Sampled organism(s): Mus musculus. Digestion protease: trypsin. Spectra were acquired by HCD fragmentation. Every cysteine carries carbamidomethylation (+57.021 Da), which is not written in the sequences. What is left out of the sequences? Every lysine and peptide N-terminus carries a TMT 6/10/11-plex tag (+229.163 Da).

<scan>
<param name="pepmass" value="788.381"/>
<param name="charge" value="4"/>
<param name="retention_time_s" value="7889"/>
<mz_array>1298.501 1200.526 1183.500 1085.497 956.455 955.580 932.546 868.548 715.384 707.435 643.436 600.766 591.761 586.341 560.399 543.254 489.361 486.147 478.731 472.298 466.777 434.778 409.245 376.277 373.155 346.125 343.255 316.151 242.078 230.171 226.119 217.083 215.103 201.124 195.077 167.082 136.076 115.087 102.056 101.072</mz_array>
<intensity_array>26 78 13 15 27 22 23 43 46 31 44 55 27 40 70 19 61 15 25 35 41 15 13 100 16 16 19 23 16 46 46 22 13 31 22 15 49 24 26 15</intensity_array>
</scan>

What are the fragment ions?
376.277 -> y1, 489.361 -> y2, 560.399 -> y3, 707.435 -> y4, 932.546 -> y6, 466.777 -> y6++, 343.255 -> b1, 472.298 -> b2, 586.341 -> b3, 715.384 -> b4, 1298.501 -> b9, 643.436 -> y4-CH4SO, 868.548 -> y6-CH4SO, 434.778 -> y6-CH4SO++, 955.580 -> y7-CH4SO, 956.455 -> b7-H3PO4, 1085.497 -> b8-H3PO4, 1200.526 -> b9-H3PO4, 215.103 -> internal DV, 217.083 -> internal TD, 226.119 -> internal PQ, 316.151 -> internal TDV, 346.125 -> internal ETD, 373.155 -> internal PQM[Oxidation], 101.072 -> Imm-Q, 102.056 -> Imm-E, 136.076 -> Imm-Y, 230.171 -> cleaved tag

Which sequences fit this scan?
LENEGS[Phospho]DEDIETDVLYSPQM[Oxidation]ALK
Chance of being right: 99%

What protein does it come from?
Protein O-GlcNAcase (Oga, Q9EQQ9), residues 359 to 381.